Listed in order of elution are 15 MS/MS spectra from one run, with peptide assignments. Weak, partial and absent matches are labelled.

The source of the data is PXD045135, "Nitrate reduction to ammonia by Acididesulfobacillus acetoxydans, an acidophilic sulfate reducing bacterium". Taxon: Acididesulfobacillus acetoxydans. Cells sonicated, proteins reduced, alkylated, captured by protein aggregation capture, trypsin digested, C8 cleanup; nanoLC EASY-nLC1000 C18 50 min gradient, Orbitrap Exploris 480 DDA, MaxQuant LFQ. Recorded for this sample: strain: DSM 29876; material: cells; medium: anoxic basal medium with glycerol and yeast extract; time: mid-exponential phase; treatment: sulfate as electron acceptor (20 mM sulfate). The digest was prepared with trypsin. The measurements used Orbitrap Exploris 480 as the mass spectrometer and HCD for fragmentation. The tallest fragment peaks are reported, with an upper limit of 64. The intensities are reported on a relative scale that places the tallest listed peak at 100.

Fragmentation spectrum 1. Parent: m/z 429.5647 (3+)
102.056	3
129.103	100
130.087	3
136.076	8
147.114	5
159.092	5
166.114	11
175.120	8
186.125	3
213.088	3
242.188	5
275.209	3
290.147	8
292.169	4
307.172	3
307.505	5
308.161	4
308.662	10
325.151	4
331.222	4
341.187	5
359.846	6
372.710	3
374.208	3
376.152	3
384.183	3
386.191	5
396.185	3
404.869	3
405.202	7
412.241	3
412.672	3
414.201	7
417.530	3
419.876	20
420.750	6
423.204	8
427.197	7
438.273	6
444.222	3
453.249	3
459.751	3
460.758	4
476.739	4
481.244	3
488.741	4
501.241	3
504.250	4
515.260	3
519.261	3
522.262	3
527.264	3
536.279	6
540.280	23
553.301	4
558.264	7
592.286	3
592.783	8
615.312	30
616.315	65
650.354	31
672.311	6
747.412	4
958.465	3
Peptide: SKID[Dehydrated]GGPPDYKK, probability 70%; S[Dehydrated]KIDGGPPDYKK, probability 10%; something unlisted, probability 20%
Positional isomers that this scan does not fully resolve.
Neutral mass: 1285.672 Da
Assignments under the best match:
102.056	3	none
129.103	100	y1-H2O
130.087	3	y1-NH3
136.076	8	imm Y
147.114	5	y1
159.092	5	none
166.114	11	none
175.120	8	none
186.125	3	none
213.088	3	none
242.188	5	none
275.209	3	y2
290.147	8	none
292.169	4	none
307.172	3	none
307.505	5	none
308.161	4	none
308.662	10	none
325.151	4	none
331.222	4	none
341.187	5	none
359.846	6	none
372.710	3	none
374.208	3	y6++
376.152	3	none
384.183	3	none
386.191	5	none
396.185	3	none
404.869	3	none
405.202	7	none
412.241	3	none
412.672	3	none
414.201	7	none
417.530	3	none
419.876	20	none
420.750	6	none
423.204	8	none
427.197	7	none
438.273	6	y3
444.222	3	none
453.249	3	none
459.751	3	none
460.758	4	none
476.739	4	none
481.244	3	none
488.741	4	none
501.241	3	none
504.250	4	none
515.260	3	none
519.261	3	none
522.262	3	none
527.264	3	none
536.279	6	y10++
540.280	23	b6
553.301	4	y4
558.264	7	none
592.286	3	none
592.783	8	none
615.312	30	none
616.315	65	none
650.354	31	y5
672.311	6	none
747.412	4	y6
958.465	3	y9

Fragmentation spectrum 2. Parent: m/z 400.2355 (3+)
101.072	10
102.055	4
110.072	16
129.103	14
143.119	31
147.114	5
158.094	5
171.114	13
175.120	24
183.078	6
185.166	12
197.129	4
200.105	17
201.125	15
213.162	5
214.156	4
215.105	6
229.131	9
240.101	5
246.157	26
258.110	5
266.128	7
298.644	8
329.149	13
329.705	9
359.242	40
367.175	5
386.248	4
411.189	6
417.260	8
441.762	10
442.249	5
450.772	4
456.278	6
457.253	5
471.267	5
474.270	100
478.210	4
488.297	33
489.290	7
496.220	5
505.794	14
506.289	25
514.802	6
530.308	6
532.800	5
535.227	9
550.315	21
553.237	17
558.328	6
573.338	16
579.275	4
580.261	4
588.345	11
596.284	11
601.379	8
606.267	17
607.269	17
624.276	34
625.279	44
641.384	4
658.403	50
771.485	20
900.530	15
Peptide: VAQEIGIANRK, probability 99%
Calculated monoisotopic mass: 1197.6830 Da; Precursor error: +1.4 ppm; Cleavages seen: 9 of 10; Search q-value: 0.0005; Neutral mass: 1197.685 Da
Assignments:
101.072	10	imm Q
102.055	4	imm E
110.072	16	none
129.103	14	y1-H2O
143.119	31	a2
147.114	5	y1
158.094	5	none
171.114	13	b2
175.120	24	none
183.078	6	none
185.166	12	none
197.129	4	none
200.105	17	none
201.125	15	none
213.162	5	none
214.156	4	none
215.105	6	none
229.131	9	none
240.101	5	none
246.157	26	none
258.110	5	none
266.128	7	none
298.644	8	none
329.149	13	int(AQE)
329.705	9	y6++
359.242	40	none
367.175	5	none
386.248	4	y7++
411.189	6	b4-NH3
417.260	8	y3
441.762	10	y8-H2O++
442.249	5	y8-NH3++
450.772	4	y8++
456.278	6	none
457.253	5	none
471.267	5	y4-NH3
474.270	100	none
478.210	4	none
488.297	33	y4
489.290	7	none
496.220	5	none
505.794	14	y9-H2O++
506.289	25	y9-NH3++
514.802	6	y9++
530.308	6	none
532.800	5	none
535.227	9	none
550.315	21	y10++
553.237	17	none
558.328	6	none
573.338	16	none
579.275	4	none
580.261	4	none
588.345	11	none
596.284	11	none
601.379	8	y5
606.267	17	none
607.269	17	none
624.276	34	none
625.279	44	none
641.384	4	y6-NH3
658.403	50	y6
771.485	20	y7
900.530	15	y8

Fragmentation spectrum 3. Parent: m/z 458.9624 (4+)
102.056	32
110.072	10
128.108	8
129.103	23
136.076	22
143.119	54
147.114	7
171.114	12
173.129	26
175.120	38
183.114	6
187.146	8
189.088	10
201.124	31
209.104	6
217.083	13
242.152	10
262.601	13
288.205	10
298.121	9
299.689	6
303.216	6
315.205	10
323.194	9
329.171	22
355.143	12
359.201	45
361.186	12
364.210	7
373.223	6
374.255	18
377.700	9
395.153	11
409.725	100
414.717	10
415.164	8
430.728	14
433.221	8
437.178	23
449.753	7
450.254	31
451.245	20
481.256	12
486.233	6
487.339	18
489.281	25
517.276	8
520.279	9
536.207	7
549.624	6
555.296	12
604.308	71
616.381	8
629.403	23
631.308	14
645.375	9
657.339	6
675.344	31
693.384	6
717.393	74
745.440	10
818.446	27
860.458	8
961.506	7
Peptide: M[Oxidation]QHE[Dehydrated]ANYTDEELAKR, probability 75%; MQH[Oxidation]E[Dehydrated]ANYTDEELAKR, probability 5%; something unlisted, probability 20%
Positional isomers that this scan does not fully resolve.
Neutral mass: 1831.820 Da
Assignments under the best match:
102.056	32	imm E
110.072	10	imm H
128.108	8	none
129.103	23	none
136.076	22	imm Y
143.119	54	none
147.114	7	none
171.114	12	none
173.129	26	none
175.120	38	y1
183.114	6	none
187.146	8	none
189.088	10	none
201.124	31	none
209.104	6	none
217.083	13	none
242.152	10	none
262.601	13	b4++
288.205	10	none
298.121	9	b5++
299.689	6	y5-H2O++
303.216	6	y2
315.205	10	none
323.194	9	none
329.171	22	none
355.143	12	b6++
359.201	45	none
361.186	12	none
364.210	7	y6-H2O++
373.223	6	y6++
374.255	18	y3
377.700	9	none
395.153	11	b3-H2O
409.725	100	none
414.717	10	none
415.164	8	none
430.728	14	y7++
433.221	8	none
437.178	23	none
449.753	7	none
450.254	31	none
451.245	20	none
481.256	12	y8++
486.233	6	none
487.339	18	y4
489.281	25	none
517.276	8	none
520.279	9	none
536.207	7	b9-NH3++
549.624	6	none
555.296	12	none
604.308	71	none
616.381	8	y5
629.403	23	none
631.308	14	none
645.375	9	none
657.339	6	none
675.344	31	none
693.384	6	none
717.393	74	none
745.440	10	none
818.446	27	none
860.458	8	y7
961.506	7	y8

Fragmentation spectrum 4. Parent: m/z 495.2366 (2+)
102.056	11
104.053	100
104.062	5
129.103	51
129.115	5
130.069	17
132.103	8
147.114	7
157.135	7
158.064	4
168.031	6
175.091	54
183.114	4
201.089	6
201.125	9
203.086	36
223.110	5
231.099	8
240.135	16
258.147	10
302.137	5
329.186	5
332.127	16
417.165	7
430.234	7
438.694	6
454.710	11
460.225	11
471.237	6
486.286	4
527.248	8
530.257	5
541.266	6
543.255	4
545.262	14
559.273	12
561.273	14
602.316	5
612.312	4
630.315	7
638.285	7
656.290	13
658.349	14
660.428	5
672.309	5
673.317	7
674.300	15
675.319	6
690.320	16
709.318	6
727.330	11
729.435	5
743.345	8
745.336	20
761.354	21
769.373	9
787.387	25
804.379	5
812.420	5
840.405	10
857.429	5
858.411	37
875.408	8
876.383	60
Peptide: MAEKTEAN[Ammonia-loss]L, probability 75%; something unlisted, probability 25%
Neutral mass: 988.459 Da
Assignments:
102.056	11	imm E
104.053	100	imm M
104.062	5	none
129.103	51	none
129.115	5	none
130.069	17	none
132.103	8	y1
147.114	7	none
157.135	7	none
158.064	4	none
168.031	6	none
175.091	54	a2
183.114	4	none
201.089	6	int(AE)
201.125	9	none
203.086	36	b2
223.110	5	none
231.099	8	int(TE)
240.135	16	int(EK-H2O)
258.147	10	int(EK)
302.137	5	int(TEA)
329.186	5	int(AEK)
332.127	16	b3
417.165	7	none
430.234	7	int(AEKT)
438.694	6	none
454.710	11	none
460.225	11	b4
471.237	6	none
486.286	4	none
527.248	8	none
530.257	5	none
541.266	6	none
543.255	4	none
545.262	14	none
559.273	12	none
561.273	14	b5
602.316	5	none
612.312	4	none
630.315	7	none
638.285	7	none
656.290	13	none
658.349	14	y6
660.428	5	none
672.309	5	b6-H2O
673.317	7	none
674.300	15	none
675.319	6	none
690.320	16	b6
709.318	6	none
727.330	11	none
729.435	5	none
743.345	8	b7-H2O
745.336	20	none
761.354	21	b7
769.373	9	y7-H2O
787.387	25	y7
804.379	5	none
812.420	5	none
840.405	10	none
857.429	5	none
858.411	37	none
875.408	8	none
876.383	60	none

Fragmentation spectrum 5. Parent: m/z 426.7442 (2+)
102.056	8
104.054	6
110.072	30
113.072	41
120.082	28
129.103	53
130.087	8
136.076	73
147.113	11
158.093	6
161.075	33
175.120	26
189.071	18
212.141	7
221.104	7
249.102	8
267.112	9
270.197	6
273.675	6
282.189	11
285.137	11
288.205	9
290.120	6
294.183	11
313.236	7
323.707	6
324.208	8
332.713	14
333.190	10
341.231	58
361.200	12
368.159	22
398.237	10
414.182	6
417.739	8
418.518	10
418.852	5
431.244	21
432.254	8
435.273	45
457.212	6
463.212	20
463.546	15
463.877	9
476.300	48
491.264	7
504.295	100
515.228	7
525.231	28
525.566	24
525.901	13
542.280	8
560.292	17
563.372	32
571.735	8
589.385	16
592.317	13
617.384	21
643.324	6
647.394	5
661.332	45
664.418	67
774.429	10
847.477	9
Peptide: GMTKFLR, probability 99%
Calculated monoisotopic mass: 851.4687 Da; Precursor error: +6.0 ppm; Cleavages seen: 6 of 6; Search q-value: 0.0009; Neutral mass: 851.474 Da
Assignments:
102.056	8	none
104.054	6	imm M
110.072	30	none
113.072	41	none
120.082	28	imm F
129.103	53	none
130.087	8	none
136.076	73	none
147.113	11	none
158.093	6	y1-NH3
161.075	33	a2
175.120	26	y1
189.071	18	b2
212.141	7	none
221.104	7	none
249.102	8	none
267.112	9	none
270.197	6	none
273.675	6	y4-NH3++
282.189	11	y4++
285.137	11	none
288.205	9	y2
290.120	6	b3
294.183	11	none
313.236	7	none
323.707	6	y5-H2O++
324.208	8	none
332.713	14	y5++
333.190	10	none
341.231	58	none
361.200	12	none
368.159	22	none
398.237	10	y6++
414.182	6	none
417.739	8	p-H2O++
418.518	10	none
418.852	5	none
431.244	21	none
432.254	8	none
435.273	45	y3
457.212	6	none
463.212	20	none
463.546	15	none
463.877	9	none
476.300	48	none
491.264	7	none
504.295	100	none
515.228	7	none
525.231	28	none
525.566	24	none
525.901	13	none
542.280	8	none
560.292	17	none
563.372	32	y4
571.735	8	none
589.385	16	none
592.317	13	none
617.384	21	none
643.324	6	none
647.394	5	y5-NH3
661.332	45	none
664.418	67	y5
774.429	10	none
847.477	9	none

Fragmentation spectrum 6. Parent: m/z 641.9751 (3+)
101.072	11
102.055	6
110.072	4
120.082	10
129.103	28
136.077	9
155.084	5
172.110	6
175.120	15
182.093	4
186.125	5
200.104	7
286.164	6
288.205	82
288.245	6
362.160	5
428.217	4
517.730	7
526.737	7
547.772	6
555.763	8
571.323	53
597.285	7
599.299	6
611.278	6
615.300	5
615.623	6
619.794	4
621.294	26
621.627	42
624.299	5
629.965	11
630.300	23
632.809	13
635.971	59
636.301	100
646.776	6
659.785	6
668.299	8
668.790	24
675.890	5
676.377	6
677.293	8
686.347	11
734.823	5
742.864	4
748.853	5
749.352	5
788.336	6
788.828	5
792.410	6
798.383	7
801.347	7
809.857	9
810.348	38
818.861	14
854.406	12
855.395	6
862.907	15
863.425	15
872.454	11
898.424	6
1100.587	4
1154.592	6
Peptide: QAEVEKETVSVDPADLR and a calcium ion in place of two protons (+37.947 Da), position not fixed by the fragments, probability 90%
Neutral mass: 1922.903 Da
Assignments:
101.072	11	a1
102.055	6	imm E
110.072	4	none
120.082	10	none
129.103	28	none
136.077	9	none
155.084	5	none
172.110	6	a2
175.120	15	y1
182.093	4	b2-H2O
186.125	5	none
200.104	7	b2
286.164	6	y5++
288.205	82	y2
288.245	6	none
362.160	5	b6++
428.217	4	b4
517.730	7	b9-H2O++
526.737	7	b9++
547.772	6	none
555.763	8	none
571.323	53	y5
597.285	7	none
599.299	6	none
611.278	6	b11-NH3++
615.300	5	none
615.623	6	none
619.794	4	b11++
621.294	26	none
621.627	42	none
624.299	5	none
629.965	11	none
630.300	23	none
632.809	13	none
635.971	59	p-H2O+++
636.301	100	p-NH3+++
646.776	6	none
659.785	6	none
668.299	8	b12-H2O++
668.790	24	b12-NH3++
675.890	5	none
676.377	6	none
677.293	8	b12++
686.347	11	y6
734.823	5	none
742.864	4	none
748.853	5	y13++
749.352	5	y13++ M+1
788.336	6	none
788.828	5	none
792.410	6	none
798.383	7	y14++
801.347	7	none
809.857	9	b15-H2O++
810.348	38	b15-NH3++
818.861	14	b15++
854.406	12	y15-NH3++
855.395	6	none
862.907	15	y15++
863.425	15	none
872.454	11	y8
898.424	6	y16++
1100.587	4	none
1154.592	6	none

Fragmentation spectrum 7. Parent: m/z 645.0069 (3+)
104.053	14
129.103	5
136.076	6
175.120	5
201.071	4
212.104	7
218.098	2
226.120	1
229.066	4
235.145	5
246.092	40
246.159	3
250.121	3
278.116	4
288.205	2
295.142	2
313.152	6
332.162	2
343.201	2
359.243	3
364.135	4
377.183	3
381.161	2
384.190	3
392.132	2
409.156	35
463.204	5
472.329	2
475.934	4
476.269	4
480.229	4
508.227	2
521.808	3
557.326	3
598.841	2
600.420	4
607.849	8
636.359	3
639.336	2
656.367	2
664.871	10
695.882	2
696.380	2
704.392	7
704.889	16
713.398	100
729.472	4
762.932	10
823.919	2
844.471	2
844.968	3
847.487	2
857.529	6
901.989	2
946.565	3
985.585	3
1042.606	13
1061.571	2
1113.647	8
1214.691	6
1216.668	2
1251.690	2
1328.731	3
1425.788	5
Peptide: YKMTLDGYAPFTGIQVK picked at isotope +1, probability 15%; GGEAEVPIFDFVQGRRR, probability 10%; something unlisted, probability 75%
More than one peptide fits the precursor and some of the fragments.
Neutral mass: 1931.999 Da (M+1 peak)
Assignments under the best match:
104.053	14	imm M
129.103	5	y1-H2O
136.076	6	imm Y
175.120	5	none
201.071	4	none
212.104	7	b3++
218.098	2	none
226.120	1	none
229.066	4	none
235.145	5	none
246.092	40	none
246.159	3	none
250.121	3	none
278.116	4	none
288.205	2	none
295.142	2	none
313.152	6	none
332.162	2	none
343.201	2	none
359.243	3	none
364.135	4	none
377.183	3	none
381.161	2	none
384.190	3	none
392.132	2	none
409.156	35	none
463.204	5	none
472.329	2	none
475.934	4	none
476.269	4	none
480.229	4	none
508.227	2	none
521.808	3	none
557.326	3	none
598.841	2	none
600.420	4	none
607.849	8	none
636.359	3	none
639.336	2	y12-H2O++
656.367	2	none
664.871	10	none
695.882	2	y13-H2O++
696.380	2	y13-H2O++ M+1
704.392	7	none
704.889	16	y13++
713.398	100	none
729.472	4	none
762.932	10	none
823.919	2	none
844.471	2	none
844.968	3	none
847.487	2	none
857.529	6	none
901.989	2	none
946.565	3	none
985.585	3	none
1042.606	13	none
1061.571	2	none
1113.647	8	none
1214.691	6	none
1216.668	2	none
1251.690	2	none
1328.731	3	none
1425.788	5	none

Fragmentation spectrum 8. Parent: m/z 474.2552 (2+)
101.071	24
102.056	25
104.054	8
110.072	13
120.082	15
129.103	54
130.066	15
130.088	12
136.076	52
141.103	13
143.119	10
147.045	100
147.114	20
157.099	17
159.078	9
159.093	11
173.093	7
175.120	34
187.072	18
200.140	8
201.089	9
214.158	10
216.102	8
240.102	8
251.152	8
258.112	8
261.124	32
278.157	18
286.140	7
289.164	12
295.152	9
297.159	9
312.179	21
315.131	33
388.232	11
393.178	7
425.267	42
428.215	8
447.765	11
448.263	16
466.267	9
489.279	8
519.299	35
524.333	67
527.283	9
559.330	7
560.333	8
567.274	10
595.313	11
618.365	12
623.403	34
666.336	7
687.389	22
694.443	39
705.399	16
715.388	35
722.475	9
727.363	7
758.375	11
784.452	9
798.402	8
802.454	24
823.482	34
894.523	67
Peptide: none found
Neutral mass: 946.496 Da

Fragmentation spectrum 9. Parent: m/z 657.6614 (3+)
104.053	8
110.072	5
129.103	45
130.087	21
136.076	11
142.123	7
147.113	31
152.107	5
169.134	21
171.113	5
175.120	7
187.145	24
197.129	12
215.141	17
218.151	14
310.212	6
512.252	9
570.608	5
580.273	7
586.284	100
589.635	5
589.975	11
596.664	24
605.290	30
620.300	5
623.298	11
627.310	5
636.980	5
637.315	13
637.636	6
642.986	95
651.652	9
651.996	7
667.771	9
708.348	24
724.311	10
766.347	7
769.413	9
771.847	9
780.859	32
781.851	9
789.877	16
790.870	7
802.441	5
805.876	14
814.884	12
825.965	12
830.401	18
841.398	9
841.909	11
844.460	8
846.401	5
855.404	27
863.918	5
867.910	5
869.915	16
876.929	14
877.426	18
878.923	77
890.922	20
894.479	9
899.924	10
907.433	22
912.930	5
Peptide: LTPVLLPESERADYMAK with a calcium ion in place of two protons (+37.947 Da) (unlocalised), probability 90%
Neutral mass: 1969.962 Da
Assignments:
104.053	8	imm M
110.072	5	none
129.103	45	y1-H2O
130.087	21	y1-NH3
136.076	11	imm Y
142.123	7	none
147.113	31	y1
152.107	5	none
169.134	21	none
171.113	5	none
175.120	7	none
187.145	24	a2
197.129	12	b2-H2O
215.141	17	b2
218.151	14	y2
310.212	6	int(PVL)
512.252	9	y4
570.608	5	none
580.273	7	none
586.284	100	y15+++
589.635	5	none
589.975	11	none
596.664	24	none
605.290	30	none
620.300	5	none
623.298	11	none
627.310	5	none
636.980	5	none
637.315	13	b11++
637.636	6	none
642.986	95	none
651.652	9	p-H2O+++
651.996	7	none
667.771	9	y11++
708.348	24	none
724.311	10	y12++
766.347	7	none
769.413	9	none
771.847	9	y13-H2O++
780.859	32	y13++
781.851	9	none
789.877	16	none
790.870	7	none
802.441	5	none
805.876	14	none
814.884	12	none
825.965	12	none
830.401	18	y14++
841.398	9	none
841.909	11	none
844.460	8	none
846.401	5	none
855.404	27	none
863.918	5	none
867.910	5	none
869.915	16	y15-H2O++
876.929	14	none
877.426	18	b15++
878.923	77	y15++
890.922	20	none
894.479	9	none
899.924	10	none
907.433	22	none
912.930	5	b16++

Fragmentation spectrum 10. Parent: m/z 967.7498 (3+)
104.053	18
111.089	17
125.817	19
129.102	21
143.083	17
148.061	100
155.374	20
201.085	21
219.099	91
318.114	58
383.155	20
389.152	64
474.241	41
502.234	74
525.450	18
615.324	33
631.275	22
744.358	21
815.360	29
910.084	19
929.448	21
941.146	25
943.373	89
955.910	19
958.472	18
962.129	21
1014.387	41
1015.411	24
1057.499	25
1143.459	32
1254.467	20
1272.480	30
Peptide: MADAILEGQQGSLDEAEEASENTEAAAE with a sodium ion in place of a proton (+21.982 Da) (unlocalised), probability 40%; something unlisted, probability 60%
Neutral mass: 2900.228 Da
Assignments:
104.053	18	imm M
111.089	17	none
125.817	19	none
129.102	21	none
143.083	17	int(AA)
148.061	100	y1
155.374	20	none
201.085	21	y2-H2O
219.099	91	y2
318.114	58	b3
383.155	20	none
389.152	64	b4
474.241	41	a5
502.234	74	b5
525.450	18	none
615.324	33	b6
631.275	22	none
744.358	21	b7
815.360	29	none
910.084	19	none
929.448	21	b9
941.146	25	none
943.373	89	y9
955.910	19	none
958.472	18	none
962.129	21	none
1014.387	41	y10
1015.411	24	none
1057.499	25	b10
1143.459	32	y11
1254.467	20	y12-H2O
1272.480	30	y12

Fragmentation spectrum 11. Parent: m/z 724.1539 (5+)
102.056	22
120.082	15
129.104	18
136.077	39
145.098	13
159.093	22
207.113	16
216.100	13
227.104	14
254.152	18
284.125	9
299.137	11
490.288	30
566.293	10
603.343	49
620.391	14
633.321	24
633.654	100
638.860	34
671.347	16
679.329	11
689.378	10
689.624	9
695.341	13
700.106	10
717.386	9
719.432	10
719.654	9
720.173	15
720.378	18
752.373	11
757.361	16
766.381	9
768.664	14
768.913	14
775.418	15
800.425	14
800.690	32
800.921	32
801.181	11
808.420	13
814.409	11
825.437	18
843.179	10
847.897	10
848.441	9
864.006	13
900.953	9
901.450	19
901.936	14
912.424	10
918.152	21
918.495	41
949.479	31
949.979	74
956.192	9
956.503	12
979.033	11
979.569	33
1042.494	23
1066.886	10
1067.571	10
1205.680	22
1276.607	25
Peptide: LFHKQEGYAGPESSYENESWAPEPYVGLFRK picked at isotope +1, probability 85%; LFHKQEGYAGPESSYEN[Deamidated]ESWAPEPYVGLFRK, probability 5%
The 1 Da shift has two readings: isotope or deamidation.
Calculated monoisotopic mass: 3614.7106 Da; Cleavages seen: 9 of 30; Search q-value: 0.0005; Neutral mass: 3615.733 Da (M+1 peak)
Assignments under the best match:
102.056	22	imm E
120.082	15	imm F
129.104	18	y1-H2O
136.077	39	imm Y
145.098	13	none
159.093	22	imm W
207.113	16	none
216.100	13	none
227.104	14	none
254.152	18	none
284.125	9	int(GPE)
299.137	11	none
490.288	30	y8++
566.293	10	b10++
603.343	49	y10++
620.391	14	y5
633.321	24	none
633.654	100	none
638.860	34	y11++
671.347	16	none
679.329	11	b12++
689.378	10	none
689.624	9	none
695.341	13	none
700.106	10	none
717.386	9	none
719.432	10	none
719.654	9	none
720.173	15	none
720.378	18	none
752.373	11	none
757.361	16	b14-H2O++
766.381	9	b6-NH3
768.664	14	none
768.913	14	none
775.418	15	y13++
800.425	14	none
800.690	32	none
800.921	32	none
801.181	11	none
808.420	13	none
814.409	11	none
825.437	18	none
843.179	10	none
847.897	10	b15++
848.441	9	none
864.006	13	none
900.953	9	none
901.450	19	none
901.936	14	none
912.424	10	b16++
918.152	21	none
918.495	41	none
949.479	31	none
949.979	74	none
956.192	9	none
956.503	12	none
979.033	11	none
979.569	33	y8
1042.494	23	none
1066.886	10	none
1067.571	10	none
1205.680	22	y10
1276.607	25	none

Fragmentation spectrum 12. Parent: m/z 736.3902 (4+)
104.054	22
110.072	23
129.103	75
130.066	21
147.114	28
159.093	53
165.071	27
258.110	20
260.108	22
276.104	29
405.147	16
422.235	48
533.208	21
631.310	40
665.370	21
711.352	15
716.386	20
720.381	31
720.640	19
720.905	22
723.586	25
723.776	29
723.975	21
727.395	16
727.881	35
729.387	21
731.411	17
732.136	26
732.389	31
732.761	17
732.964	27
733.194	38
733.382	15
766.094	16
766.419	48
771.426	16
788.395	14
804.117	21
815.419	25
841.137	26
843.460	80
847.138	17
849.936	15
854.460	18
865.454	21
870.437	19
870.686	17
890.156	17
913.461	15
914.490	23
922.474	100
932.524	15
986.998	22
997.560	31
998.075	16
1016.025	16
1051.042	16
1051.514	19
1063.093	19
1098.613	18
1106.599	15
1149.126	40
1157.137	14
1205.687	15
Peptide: M[Oxidation]QEQITAMELQN[Deamidated]LREAIAAHTLSAKK, probability 35%; M[Oxidation]QEQITAMELQ[Deamidated]NLREAIAAHTLSAKK, probability 35%; something unlisted, probability 30%
Positional isomers that this scan does not fully resolve.
Neutral mass: 2941.532 Da
Assignments under the best match:
104.054	22	imm M
110.072	23	imm H
129.103	75	y1-H2O
130.066	21	none
147.114	28	y1
159.093	53	none
165.071	27	none
258.110	20	none
260.108	22	none
276.104	29	b2
405.147	16	b3
422.235	48	none
533.208	21	b4
631.310	40	none
665.370	21	y18+++
711.352	15	none
716.386	20	none
720.381	31	none
720.640	19	none
720.905	22	none
723.586	25	none
723.776	29	none
723.975	21	none
727.395	16	none
727.881	35	none
729.387	21	none
731.411	17	none
732.136	26	p-NH3++++
732.389	31	p-NH3++++ M+1
732.761	17	none
732.964	27	none
733.194	38	none
733.382	15	none
766.094	16	none
766.419	48	y21+++
771.426	16	none
788.395	14	none
804.117	21	y22+++
815.419	25	none
841.137	26	none
843.460	80	none
847.138	17	none
849.936	15	none
854.460	18	none
865.454	21	none
870.437	19	none
870.686	17	none
890.156	17	none
913.461	15	none
914.490	23	none
922.474	100	none
932.524	15	none
986.998	22	none
997.560	31	y18++
998.075	16	none
1016.025	16	none
1051.042	16	none
1051.514	19	none
1063.093	19	y19++
1098.613	18	y20++
1106.599	15	none
1149.126	40	y21++
1157.137	14	none
1205.687	15	none

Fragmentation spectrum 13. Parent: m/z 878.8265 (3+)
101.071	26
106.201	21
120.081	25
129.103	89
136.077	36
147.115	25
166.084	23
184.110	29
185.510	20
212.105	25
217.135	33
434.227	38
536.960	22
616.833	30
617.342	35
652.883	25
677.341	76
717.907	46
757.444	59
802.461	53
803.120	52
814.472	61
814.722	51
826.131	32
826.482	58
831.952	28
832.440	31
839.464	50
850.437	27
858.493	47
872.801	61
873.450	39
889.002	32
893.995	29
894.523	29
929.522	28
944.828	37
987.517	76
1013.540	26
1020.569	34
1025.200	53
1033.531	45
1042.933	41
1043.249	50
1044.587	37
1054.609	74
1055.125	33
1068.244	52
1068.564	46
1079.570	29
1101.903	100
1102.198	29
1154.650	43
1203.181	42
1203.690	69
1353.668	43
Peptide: not identified
Neutral mass: 2633.458 Da

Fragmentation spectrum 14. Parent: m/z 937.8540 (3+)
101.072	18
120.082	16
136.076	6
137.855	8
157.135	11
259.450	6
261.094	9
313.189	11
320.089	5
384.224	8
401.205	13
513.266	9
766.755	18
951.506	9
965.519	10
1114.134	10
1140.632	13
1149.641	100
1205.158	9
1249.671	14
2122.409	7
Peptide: ALQAEPDTNNPVLKQILEAKDYLVK picked at isotope +1, probability 60%; something unlisted, probability 40%
Neutral mass: 2810.540 Da (M+1 peak)
Assignments:
101.072	18	imm Q
120.082	16	none
136.076	6	imm Y
137.855	8	none
157.135	11	a2
259.450	6	none
261.094	9	none
313.189	11	b3
320.089	5	none
384.224	8	b4
401.205	13	none
513.266	9	b5
766.755	18	none
951.506	9	none
965.519	10	y8
1114.134	10	none
1140.632	13	y20-H2O++
1149.641	100	y20++
1205.158	9	y21-H2O++
1249.671	14	y22++
2122.409	7	none

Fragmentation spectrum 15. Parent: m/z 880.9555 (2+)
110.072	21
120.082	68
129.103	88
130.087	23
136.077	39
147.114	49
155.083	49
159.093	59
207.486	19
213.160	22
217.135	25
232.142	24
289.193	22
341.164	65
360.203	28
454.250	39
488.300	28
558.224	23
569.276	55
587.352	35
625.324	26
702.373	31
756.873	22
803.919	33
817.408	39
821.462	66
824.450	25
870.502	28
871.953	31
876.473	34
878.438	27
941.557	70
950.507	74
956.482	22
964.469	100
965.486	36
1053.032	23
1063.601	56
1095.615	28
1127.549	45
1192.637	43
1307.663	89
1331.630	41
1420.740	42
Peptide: PGWLDELEGYIKQGR, probability 99%
Calculated monoisotopic mass: 1759.8893 Da; Precursor error: +4.0 ppm; Cleavages seen: 10 of 14; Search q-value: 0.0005; Neutral mass: 1759.896 Da
Assignments:
110.072	21	none
120.082	68	none
129.103	88	none
130.087	23	none
136.077	39	imm Y
147.114	49	none
155.083	49	b2
159.093	59	imm W
207.486	19	none
213.160	22	none
217.135	25	none
232.142	24	y2
289.193	22	none
341.164	65	b3
360.203	28	y3
454.250	39	b4
488.300	28	y4
558.224	23	none
569.276	55	b5
587.352	35	none
625.324	26	none
702.373	31	y12-NH3++
756.873	22	b13-NH3++
803.919	33	y13++
817.408	39	none
821.462	66	y7
824.450	25	none
870.502	28	none
871.953	31	p-H2O++
876.473	34	none
878.438	27	none
941.557	70	none
950.507	74	y8
956.482	22	none
964.469	100	none
965.486	36	none
1053.032	23	none
1063.601	56	y9
1095.615	28	none
1127.549	45	none
1192.637	43	y10
1307.663	89	y11
1331.630	41	none
1420.740	42	y12